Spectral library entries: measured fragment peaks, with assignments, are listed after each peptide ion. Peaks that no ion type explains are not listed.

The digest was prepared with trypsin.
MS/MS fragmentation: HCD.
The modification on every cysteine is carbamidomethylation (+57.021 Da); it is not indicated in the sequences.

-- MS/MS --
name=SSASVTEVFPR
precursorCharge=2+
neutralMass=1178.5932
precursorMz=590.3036
# m/z	intensity	Ion
147.076	4.7	a2
157.060	21.6	b2-H2O
159.076	4.4	int(SA)
175.071	10.4	b2
175.119	7.9	y1
213.087	4.6	int(TE-H2O)
228.098	24.9	b3-H2O
231.097	7.0	int(TE)
255.145	7.5	y2-NH3
272.172	6.3	y2
315.128	21.6	b4-H2O
333.138	5.1	b4
419.241	18.5	y3
518.308	24.3	y4
647.350	18.8	y5
748.399	100.0	y6
847.468	24.7	y7
934.508	41.6	y8
1005.530	25.8	y9
Assignment confidence: confident, 99%

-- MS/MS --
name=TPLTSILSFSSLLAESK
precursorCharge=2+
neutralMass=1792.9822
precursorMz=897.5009
# m/z	intensity	Ion
147.113	17.5	y1
171.113	39.3	a2
183.149	20.9	int(PL-CO)
197.129	4.0	int(LT-H2O)
199.108	43.1	b2
201.123	7.7	int(SI)
211.144	21.9	int(PL)
215.139	19.9	int(LT)
216.135	4.3	y2-H2O
227.175	4.5	int(IL)
234.145	43.0	y2
294.181	37.0	b3-H2O
296.198	4.9	int(SIL-H2O)
312.191	73.1	b3
314.206	5.7	int(SIL)
345.176	11.1	y3-H2O
363.190	7.2	y3
385.247	5.3	a4
395.231	21.9	b4-H2O
399.224	16.3	int(PLTS)
413.241	39.1	b4
434.224	46.0	y4
482.262	46.4	b5-H2O
500.269	26.5	b5
512.310	6.4	int(PLTSI)
547.309	33.9	y5
585.359	19.5	a6
595.343	40.4	b6-H2O
613.354	15.9	b6
660.387	7.4	y6
708.435	5.9	b7-H2O
726.440	6.4	b7
747.431	25.0	y7
813.475	6.0	b8
834.461	36.1	y8
888.997	7.0	precursor-NH3²⁺
981.515	41.6	y9
1068.559	100.0	y10
1181.643	94.8	y11
1294.714	32.7	y12
1381.744	49.2	y13
1482.802	45.2	y14
1595.884	15.1	y15
1596.888	18.5	y15 iso1
Assignment confidence: confident, 99%

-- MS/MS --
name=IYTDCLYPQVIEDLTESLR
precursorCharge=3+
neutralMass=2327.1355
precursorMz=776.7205
# m/z	intensity	Ion
173.129	3.7	int(SL-CO)
175.119	19.7	y1
185.165	4.2	int(VI-CO)
197.128	2.0	int(LT-H2O)
198.123	4.3	int(PQ-CO)
199.072	2.3	int(TD-H2O)
201.123	14.5	int(SL)
213.158	2.3	int(VI)
215.138	5.6	int(LT)
217.082	2.3	int(TD)
226.118	66.9	int(PQ)
229.119	2.5	int(DL)
243.133	10.0	int(IE)
245.077	2.3	int(ED)
249.160	25.9	a2
274.122	8.7	int(CL)
276.064	4.2	int(DC)
277.155	13.8	b2
288.203	3.1	y2
325.187	33.1	int(PQV)
358.161	9.9	int(IED)
375.235	25.7	y3
377.113	10.0	int(TDC)
389.146	3.3	int(DCL)
437.186	14.8	int(CLY)
438.272	8.7	int(PQVI)
486.269	3.1	y4-H2O
490.198	3.9	int(TDCL)
493.227	4.4	b4
504.277	23.2	y4
552.208	3.0	int(DCLY)
567.317	3.8	int(PQVIE)
605.325	52.2	y5
625.264	5.1	a5
635.253	9.2	b5-H2O
653.257	22.0	b5
682.344	14.9	int(PQVIED)
691.860	3.7	y12-NH3²⁺
718.408	50.4	y6
748.340	5.5	b6-H2O
766.343	19.1	b6
833.434	79.1	y7
901.409	4.5	a7
911.401	14.4	b7-H2O
929.406	30.9	b7
944.469	5.1	y8-H2O
962.479	100.0	y8
1075.562	81.7	y9
1154.521	13.7	b9
1174.632	43.9	y10
1399.749	25.3	y12
Assignment confidence: confident, 99%

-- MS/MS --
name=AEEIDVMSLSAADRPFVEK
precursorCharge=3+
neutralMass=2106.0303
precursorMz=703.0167
# m/z	intensity	Ion
147.112	23.3	y1
173.092	83.5	a2
173.128	5.5	int(SL-CO)
187.107	21.2	int(DV-CO)
201.068	5.1	int(MS-H2O)
201.087	100.0	b2
201.123	5.7	int(SL)
215.102	15.7	int(DV)
215.138	30.3	int(EI-CO)
219.079	9.8	int(MS)
225.123	10.6	int(EI-H2O)
229.118	10.7	int(ID)
241.082	2.9	int(EE-H2O)
243.134	3.6	int(EI)
258.144	15.6	y2-H2O
259.092	11.2	int(EE)
276.156	16.6	y2
318.147	3.1	int(VMS)
328.188	9.8	int(IDV)
330.129	54.2	b3
340.150	19.6	int(EID-H2O)
346.144	11.2	int(DVM)
358.160	12.6	int(EID)
375.224	4.6	y3
433.175	4.0	int(DVMS)
443.219	4.4	b4
560.293	5.0	y10²⁺
616.837	5.2	y11²⁺
619.349	4.2	y5
657.299	5.4	b6
660.348	35.0	y12²⁺
725.870	35.5	y13²⁺
726.372	41.5	y13²⁺ iso1
758.412	4.9	y6-NH3
775.440	37.3	y6
832.914	32.5	y15²⁺
833.421	49.4	y15²⁺ iso1
889.469	5.4	y16²⁺
890.467	23.7	y7
953.988	4.3	y17²⁺
961.510	28.1	y8
1032.545	26.8	y9
1119.577	71.8	y10
1232.659	21.5	y11
1319.698	44.3	y12
1450.737	19.2	y13
1451.733	19.5	y13 iso1
Assignment confidence: confident, 99%